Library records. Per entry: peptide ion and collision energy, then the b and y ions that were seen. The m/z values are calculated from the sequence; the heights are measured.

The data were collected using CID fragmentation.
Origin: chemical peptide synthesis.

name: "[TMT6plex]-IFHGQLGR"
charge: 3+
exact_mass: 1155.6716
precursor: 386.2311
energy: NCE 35
mz: [175.119,232.140,314.194,334.185,342.705,343.254,345.224,406.734,407.720,463.276,473.283,490.323,491.787,530.305,627.382,667.363,684.403]
intensity: [4,9,71,10,21,16,28,33,6,13,17,79,26,100,7,2,3]
ann: ["y1","y2","b3(2+)","y6(2+)","b4(2+)","b1","y3","b5(2+)","y7(2+)","b6(2+)","y4","b2","b7(2+)","y5","b3","y6","b4"]

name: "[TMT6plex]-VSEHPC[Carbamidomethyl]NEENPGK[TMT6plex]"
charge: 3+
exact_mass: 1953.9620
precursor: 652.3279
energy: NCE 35
mz: [265.679,329.239,341.690,376.276,387.221,390.216,416.271,433.297,470.231,527.253,530.350,545.313,591.774,637.306,644.393,656.295,682.372,705.835,713.317,761.843,773.435,779.425,790.354,813.873,902.478,939.456,1016.521,1053.499,1176.552]
intensity: [2,4,3,11,2,2,3,10,14,20,98,20,43,86,26,7,100,7,82,7,15,2,4,2,4,1,8,2,1]
ann: ["y3(2+)","b1","b4(2+)","y1","y5(2+)","b5(2+)","b2","y2","b6(2+)","b7(2+)","y3","b3","b8(2+)","y9(2+)","y4","b9(2+)","b4","y10(2+)","b10(2+)","b11(2+)","y5","b5","b12(2+)","y12(2+)","y6","b6","y7","b7","y8"]

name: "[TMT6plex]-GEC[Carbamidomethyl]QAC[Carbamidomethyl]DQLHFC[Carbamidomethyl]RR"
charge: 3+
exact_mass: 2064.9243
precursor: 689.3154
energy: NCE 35
mz: [287.192,331.220,388.193,416.234,444.735,491.251,508.764,566.277,576.265,638.319,646.293,681.811,704.323,714.814,745.841,775.378,788.348,825.856,868.363,888.462,935.391,946.414,1016.521,1050.418,1178.477,1291.578]
intensity: [4,3,18,12,7,26,100,6,12,20,24,7,17,13,2,24,10,11,10,3,7,51,5,87,9,10]
ann: ["b1","y2","y5(2+)","b2","y6(2+)","y3","y7(2+)","y8(2+)","b3","y4","y9(2+)","y10(2+)","b4","b10(2+)","y11(2+)","y5","b11(2+)","y12(2+)","b12(2+)","y6","b6","b13(2+)","y7","b7","b8","y9"]

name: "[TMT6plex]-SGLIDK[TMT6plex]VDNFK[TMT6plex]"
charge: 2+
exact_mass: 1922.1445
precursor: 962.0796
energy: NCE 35
mz: [317.202,374.224,376.276,487.308,523.344,536.842,586.376,600.392,604.874,637.387,643.890,662.387,700.911,715.419,718.929,752.414,774.445,775.471,803.982,851.482,1072.677,1171.745,1208.740,1286.772,1323.767,1400.815,1436.851,1547.883,1549.935,1606.957]
intensity: [2,6,21,19,15,2,2,12,82,100,22,8,6,84,4,20,10,7,9,16,12,14,60,92,13,5,6,9,5,2]
ann: ["b1","b2","y1","b3","y2","b6(2+)","b7(2+)","b4","y6(2+)","y3","b8(2+)","y7(2+)","b9(2+)","b5","y8(2+)","y4","b10(2+)","y9(2+)","y10(2+)","y5","b6","b7","y6","b8","y7","b9","y8","b10","y9","y10"]

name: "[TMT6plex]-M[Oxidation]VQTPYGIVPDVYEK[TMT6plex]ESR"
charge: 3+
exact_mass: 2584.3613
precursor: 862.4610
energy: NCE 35
mz: [570.317,676.356,705.380,725.891,941.001,1022.518,1105.089,1135.602,1162.616,1234.670,1351.706]
intensity: [71,100,29,29,43,29,29,14,29,14,71]
ann: ["y7(2+)","y9(2+)","b4","y10(2+)","y14(2+)","b7","y17(2+)","b8","b16(2+)","b9","y9"]

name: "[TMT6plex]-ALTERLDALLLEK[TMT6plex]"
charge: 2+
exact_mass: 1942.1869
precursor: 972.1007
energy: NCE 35
mz: [301.207,376.276,414.291,505.318,514.801,515.339,550.319,606.861,618.402,644.382,650.414,663.403,714.935,719.945,731.486,765.459,784.466,800.483,822.001,844.570,913.567,915.608,1028.594,1030.635,1099.631,1143.719,1212.715,1299.820,1325.799,1428.862,1438.883,1529.910,1567.926,1642.994]
intensity: [2,25,3,15,2,4,2,2,15,7,12,6,2,5,12,2,14,8,3,7,7,91,100,11,6,8,9,9,14,1,13,3,30,2]
ann: ["b1","y1","b2","y2","b7(2+)","b3","b8(2+)","b9(2+)","y3","b4","y9(2+)","b10(2+)","y10(2+)","b11(2+)","y4","y11(2+)","b12(2+)","b5","y12(2+)","y5","b6","y6","b7","y7","b8","y8","b9","y9","b10","y10","b11","y11","b12","y12"]

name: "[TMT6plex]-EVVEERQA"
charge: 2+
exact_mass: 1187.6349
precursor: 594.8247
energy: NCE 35
mz: [218.114,359.213,374.215,458.281,486.272,503.257,550.301,557.350,632.300,686.392,731.368,815.435,830.437,971.536]
intensity: [2,17,27,17,82,86,26,37,6,100,9,34,16,2]
ann: ["y2","b1","y3","b2","b6(2+)","y4","b7(2+)","b3","y5","b4","y6","b5","y7","b6"]

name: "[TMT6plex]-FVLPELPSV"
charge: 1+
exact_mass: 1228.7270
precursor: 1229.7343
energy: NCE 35
mz: [377.239,476.307,589.391,641.350,686.444,754.435,815.486,853.503,928.570,1025.623,1112.655]
intensity: [16,38,100,12,3,10,92,1,51,5,12]
ann: ["b1","b2","b3","y6","b4","y7","b5","y8","b6","b7","b8"]

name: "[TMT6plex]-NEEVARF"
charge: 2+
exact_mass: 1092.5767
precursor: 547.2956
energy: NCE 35
mz: [344.213,375.693,393.224,464.756,473.256,492.293,602.298,621.336,701.367,750.378,772.404]
intensity: [10,5,5,100,55,45,60,25,45,10,35]
ann: ["b1","y6(2+)","y3","b6(2+)","b2","y4","b3","y5","b4","y6","b5"]

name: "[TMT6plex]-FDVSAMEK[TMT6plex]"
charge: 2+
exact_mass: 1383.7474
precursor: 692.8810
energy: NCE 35
mz: [376.276,377.239,492.266,505.318,591.334,636.359,678.366,707.396,749.403,794.428,880.444,893.496,1008.523,1009.486]
intensity: [30,16,100,15,26,20,20,16,15,44,13,74,24,31]
ann: ["y1","b1","b2","y2","b3","y3","b4","y4","b5","y5","b6","y6","y7","b7"]

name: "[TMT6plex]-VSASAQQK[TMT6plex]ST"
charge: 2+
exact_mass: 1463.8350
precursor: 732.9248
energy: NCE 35
mz: [329.239,416.271,487.308,489.775,564.355,574.340,629.880,645.377,673.396,692.414,773.435,820.473,891.510,901.494,978.542,1049.579,1136.611]
intensity: [27,16,15,4,18,15,85,20,100,31,15,15,16,13,29,15,58]
ann: ["b1","b2","b3","y7(2+)","y3","b4","b8(2+)","b5","b9(2+)","y4","b6","y5","y6","b7","y7","y8","y9"]

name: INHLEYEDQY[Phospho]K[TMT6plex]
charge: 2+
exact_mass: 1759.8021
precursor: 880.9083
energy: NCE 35
mz: [304.164,365.193,376.276,450.217,478.277,571.759,577.752,607.320,619.305,642.273,693.274,698.815,747.364,767.345,770.383,824.366,862.391,899.426,991.434,1014.453,1142.511,1154.497,1283.539,1385.541,1396.624,1533.682]
intensity: [1,16,12,4,15,3,2,24,18,1,1,3,7,100,22,17,77,15,14,25,10,64,19,9,21,1]
ann: ["b5(2+)","b3","y1","b7(2+)","b4","b9(2+)","y6(2+)","b5","y2","y7(2+)","b10(2+)","y8(2+)","y3","y9(2+)","b6","y10(2+)","y4","b7","y5","b8","b9","y6","y7","b10","y8","y9"]